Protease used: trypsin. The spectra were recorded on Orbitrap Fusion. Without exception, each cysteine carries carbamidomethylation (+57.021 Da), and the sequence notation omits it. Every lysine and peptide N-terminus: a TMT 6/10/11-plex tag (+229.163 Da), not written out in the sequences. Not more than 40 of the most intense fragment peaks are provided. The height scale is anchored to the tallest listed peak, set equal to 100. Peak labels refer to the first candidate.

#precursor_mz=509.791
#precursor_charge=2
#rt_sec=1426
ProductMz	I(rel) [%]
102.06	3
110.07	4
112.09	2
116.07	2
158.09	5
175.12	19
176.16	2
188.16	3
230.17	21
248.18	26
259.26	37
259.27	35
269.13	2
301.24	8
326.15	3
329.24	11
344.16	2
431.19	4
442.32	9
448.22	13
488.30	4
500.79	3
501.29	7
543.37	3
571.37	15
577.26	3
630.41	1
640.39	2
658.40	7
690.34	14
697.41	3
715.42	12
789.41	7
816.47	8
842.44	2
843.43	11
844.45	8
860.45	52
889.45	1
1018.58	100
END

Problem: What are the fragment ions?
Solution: 175.12 y1 +R | 448.22 y4 +SGE | 577.26 y5 +E | 690.34 y6 +L | 329.24 b1 +V | 442.32 b2 +L | 571.37 b3 +E | 658.40 b4 +S | 715.42 b5 +G | 158.09 y1-NH3 | 344.16 y3-NH3 | 431.19 y4-NH3 | 640.39 b4-H2O | 697.41 b5-H2O | 301.24 a1 | 543.37 a3 | 630.41 a4 | 500.79 precursor-H2O++ | 1018.58 precursor | 102.06 immonium E | 112.09 immonium R-NH3 | 230.17 intact tag

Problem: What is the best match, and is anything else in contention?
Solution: VLESGER
Chance of being right: 99%

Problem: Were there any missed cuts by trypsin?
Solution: Missed cleavages: none.

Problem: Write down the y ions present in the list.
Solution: y1, y4, y5 and y6.

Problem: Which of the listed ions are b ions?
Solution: b1, b2, b3, b4 and b5.

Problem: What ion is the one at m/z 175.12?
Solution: For m/z 175.12, the assignment is y1: the last residue (R), charge 1+.